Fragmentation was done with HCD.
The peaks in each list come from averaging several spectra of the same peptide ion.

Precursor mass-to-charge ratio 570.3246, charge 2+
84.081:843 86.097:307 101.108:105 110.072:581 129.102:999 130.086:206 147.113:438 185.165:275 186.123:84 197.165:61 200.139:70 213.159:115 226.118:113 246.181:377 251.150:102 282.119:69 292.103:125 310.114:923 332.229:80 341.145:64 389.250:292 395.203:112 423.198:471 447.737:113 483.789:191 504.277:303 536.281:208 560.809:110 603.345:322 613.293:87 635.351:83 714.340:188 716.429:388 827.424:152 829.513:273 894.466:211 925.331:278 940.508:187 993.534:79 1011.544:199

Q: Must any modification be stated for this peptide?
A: None to report.

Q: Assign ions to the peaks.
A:
84.081  Imm-K-NH3
86.097  Imm-L/I
101.108  a1
110.072  Imm-H
129.102  y1-H2O
130.086  y1-NH3
147.113  y1
200.139  b2
246.181  y2
447.737  b8++
613.293  y5
714.340  y6
827.424  y7
894.466  b8
940.508  y8
993.534  b9
1011.544  y9

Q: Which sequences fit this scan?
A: KALLTHDDVK
Confidence: very strong, 99%
Next best: none

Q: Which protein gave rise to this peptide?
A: Cytosine deaminase (codA, P25524), residues 93 to 102.

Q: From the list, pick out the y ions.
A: y1, y2, y5, y6, y7, y8 and y9.

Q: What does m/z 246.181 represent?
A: m/z 246.181 is y2: the last 2 residues (VK), charge 1+.

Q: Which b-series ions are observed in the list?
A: b2, b8 and b9.